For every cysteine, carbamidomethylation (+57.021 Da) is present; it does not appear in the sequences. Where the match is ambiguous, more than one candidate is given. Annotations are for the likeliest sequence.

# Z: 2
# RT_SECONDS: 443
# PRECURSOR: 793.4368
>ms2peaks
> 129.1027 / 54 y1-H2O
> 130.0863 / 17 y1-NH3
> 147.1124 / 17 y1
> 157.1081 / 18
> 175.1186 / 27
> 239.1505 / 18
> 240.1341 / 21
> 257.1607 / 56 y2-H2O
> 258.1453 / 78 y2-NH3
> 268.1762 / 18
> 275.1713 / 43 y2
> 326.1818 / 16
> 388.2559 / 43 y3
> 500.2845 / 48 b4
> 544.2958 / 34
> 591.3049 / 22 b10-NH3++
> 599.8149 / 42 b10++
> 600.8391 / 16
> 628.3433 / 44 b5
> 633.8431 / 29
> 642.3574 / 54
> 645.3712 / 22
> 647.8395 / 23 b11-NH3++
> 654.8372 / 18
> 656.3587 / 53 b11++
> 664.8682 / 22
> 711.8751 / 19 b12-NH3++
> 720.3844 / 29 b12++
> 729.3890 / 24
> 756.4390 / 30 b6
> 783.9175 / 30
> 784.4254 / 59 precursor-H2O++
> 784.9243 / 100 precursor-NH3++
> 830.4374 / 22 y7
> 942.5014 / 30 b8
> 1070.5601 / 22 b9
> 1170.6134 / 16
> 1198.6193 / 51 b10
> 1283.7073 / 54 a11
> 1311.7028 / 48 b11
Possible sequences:
#1 RLTEQKGEQQIQK, 99%
Monoisotopic mass: 1584.8584 Da | Mass error: +0.4 ppm | Explained intensity: 72% | Cleavages seen: 8 of 12 | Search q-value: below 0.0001 | Protein match: FACT complex subunit SPT16 (SUPT16H, Q9Y5B9) | Location: 492-504 | Protein's organism: Homo sapiens | Neutral mass: 1584.859 Da | Order taken from the database: R1-E4, G7-E8

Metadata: Sampled organism(s): Homo sapiens. Conditions of this sample: strain: Panc-1; material: pancreatic ductal adenocarcinoma cells; treatment: pull-down with bait Flag-PAI-1; extract: anti-Flag immunoprecipitate. Enzyme: trypsin. Instrument: Q Exactive Plus; fragmentation: HCD.